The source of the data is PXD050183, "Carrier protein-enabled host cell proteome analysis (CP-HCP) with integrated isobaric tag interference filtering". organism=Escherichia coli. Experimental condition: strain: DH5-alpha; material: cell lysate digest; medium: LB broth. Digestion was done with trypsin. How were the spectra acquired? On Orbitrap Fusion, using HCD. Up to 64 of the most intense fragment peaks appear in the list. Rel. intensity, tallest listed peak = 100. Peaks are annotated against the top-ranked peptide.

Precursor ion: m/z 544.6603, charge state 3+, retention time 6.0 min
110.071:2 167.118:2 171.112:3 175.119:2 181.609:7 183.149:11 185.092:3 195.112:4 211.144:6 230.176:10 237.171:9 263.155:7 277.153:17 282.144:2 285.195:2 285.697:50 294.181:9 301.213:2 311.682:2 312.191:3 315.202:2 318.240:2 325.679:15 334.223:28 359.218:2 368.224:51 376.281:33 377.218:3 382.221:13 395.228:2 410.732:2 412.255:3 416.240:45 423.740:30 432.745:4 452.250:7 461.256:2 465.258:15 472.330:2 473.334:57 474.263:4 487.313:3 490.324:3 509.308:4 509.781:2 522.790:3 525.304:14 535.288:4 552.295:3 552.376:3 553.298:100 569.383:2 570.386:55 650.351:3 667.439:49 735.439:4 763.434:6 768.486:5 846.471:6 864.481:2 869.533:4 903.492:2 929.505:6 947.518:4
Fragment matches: b3 at 553.298, y2 at 473.334, y3 at 570.386, y3 2+ at 285.697, y4 at 667.439, b2 at 416.240, y1 at 376.281, b6-H2O 2+ at 423.740, y4 2+ at 334.223, b3 2+ at 277.153, b4 2+ at 325.679, a3 at 525.304, b5 2+ at 382.221, int. PL-CO at 183.149, y2 2+ at 237.171, b5 at 763.434, b6-H2O at 846.471, int. PL at 211.144, y5 at 768.486, a5 at 735.439, int. PP at 195.112, b3-H2O at 535.288, b6 2+ at 432.745, b7-H2O 2+ at 474.263, y6 at 869.533, b7-H2O at 947.518, y3-H2O at 552.376, b4 at 650.351, b8-H2O 2+ at 522.790, int. PP-CO at 167.118, b1 at 301.213, b6 at 864.481, immonium H at 110.071
Suggested sequence: (+229.16)-ADHPLTTPPPK(+229.16) (secure, 99%)
PTMs: a TMT 6/10/11-plex tag on the N-terminus and a TMT 6/10/11-plex tag on K11
Chemical formula: C69[13C]8H124N16[15N]2O20
Calculated mass: 1630.9448 Da
Precursor error: +8.7 ppm
Explained intensity: 78%
Bonds covered: 10 of 10
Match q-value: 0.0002
Protein match: NADH-quinone oxidoreductase subunit C/D (nuoC, Q8XCW9)
Protein positions: 495-505
Organism: Escherichia coli
Residues the ladder does not order: none